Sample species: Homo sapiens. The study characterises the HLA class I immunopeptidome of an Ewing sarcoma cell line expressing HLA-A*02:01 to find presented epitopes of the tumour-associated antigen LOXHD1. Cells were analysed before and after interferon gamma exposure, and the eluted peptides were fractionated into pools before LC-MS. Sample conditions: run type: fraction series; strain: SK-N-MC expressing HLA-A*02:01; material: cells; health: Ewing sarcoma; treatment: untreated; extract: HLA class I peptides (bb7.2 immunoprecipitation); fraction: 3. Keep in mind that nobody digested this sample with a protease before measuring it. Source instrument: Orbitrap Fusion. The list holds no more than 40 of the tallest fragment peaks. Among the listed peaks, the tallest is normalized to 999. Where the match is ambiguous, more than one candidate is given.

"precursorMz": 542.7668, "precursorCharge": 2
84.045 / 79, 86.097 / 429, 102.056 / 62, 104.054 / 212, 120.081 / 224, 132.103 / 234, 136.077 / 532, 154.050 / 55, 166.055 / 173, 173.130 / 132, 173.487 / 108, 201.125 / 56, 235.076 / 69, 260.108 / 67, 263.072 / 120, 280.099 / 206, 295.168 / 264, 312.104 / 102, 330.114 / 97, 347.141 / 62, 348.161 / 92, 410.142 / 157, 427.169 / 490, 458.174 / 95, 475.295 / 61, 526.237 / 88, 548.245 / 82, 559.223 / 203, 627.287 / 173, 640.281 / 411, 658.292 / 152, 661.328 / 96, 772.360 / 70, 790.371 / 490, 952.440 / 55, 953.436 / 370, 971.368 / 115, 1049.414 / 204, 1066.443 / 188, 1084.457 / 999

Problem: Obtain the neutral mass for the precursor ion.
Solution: That works out to 1083.519 Da: (m/z − 1.00728) × 2.

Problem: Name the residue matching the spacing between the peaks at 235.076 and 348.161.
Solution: Subtraction gives 113.085, which matches the residue mass of leucine or isoleucine (L/I) (113.084).

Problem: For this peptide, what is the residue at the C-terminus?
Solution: It is leucine or isoleucine (L/I).

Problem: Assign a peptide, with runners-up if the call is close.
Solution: SM(ox)LAELEYL [secure, 99%]

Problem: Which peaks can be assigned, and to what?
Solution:
imm(E-H2O): 84.045
imm(L/I): 86.097
imm(E): 102.056
imm(M): 104.054
y1+: 132.103
imm(Y): 136.077
b2+: 235.076
y2+: 295.168
b3+: 348.161
b5+: 548.245
b6+: 661.328
b7-H2O+: 772.360
b7+: 790.371
b8+: 953.436